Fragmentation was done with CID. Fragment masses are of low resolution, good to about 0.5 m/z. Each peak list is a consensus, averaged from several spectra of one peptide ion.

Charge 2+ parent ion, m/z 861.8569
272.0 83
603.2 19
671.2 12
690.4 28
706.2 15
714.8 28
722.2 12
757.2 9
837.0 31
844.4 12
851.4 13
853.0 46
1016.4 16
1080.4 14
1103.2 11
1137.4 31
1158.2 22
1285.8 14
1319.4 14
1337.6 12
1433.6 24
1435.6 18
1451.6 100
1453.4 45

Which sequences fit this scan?
YMSGFGNEFSSEDPR 99%

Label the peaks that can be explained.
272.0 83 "y2"
603.2 19 "y5"
671.2 12 "y12++"
690.4 28 "y6"
706.2 15 "unassigned"
714.8 28 "y13++"
722.2 12 "unassigned"
757.2 9 "b7"
837.0 31 "y7"
844.4 12 "unassigned"
851.4 13 "unassigned"
853.0 46 "p-H2O++"
1016.4 16 "b9-NH3"
1080.4 14 "y9"
1103.2 11 "b10-NH3"
1137.4 31 "y10"
1158.2 22 "unassigned"
1285.8 14 "unassigned"
1319.4 14 "b12-NH3"
1337.6 12 "unassigned"
1433.6 24 "b13-H2O"
1435.6 18 "unassigned"
1451.6 100 "b13"
1453.4 45 "unassigned"

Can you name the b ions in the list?
b7 and b13.

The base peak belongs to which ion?
Peak at m/z 1451.6, assigned b13: the first 13 residues (YMSGFGNEFSSED), charge 1+.

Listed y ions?
y2, y5, y6, y7, y9, y10, y12 and y13.

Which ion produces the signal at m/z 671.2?
m/z: 671.2 | Ion: y12++ | Description: the last 12 residues (GFGNEFSSEDPR), charge 2+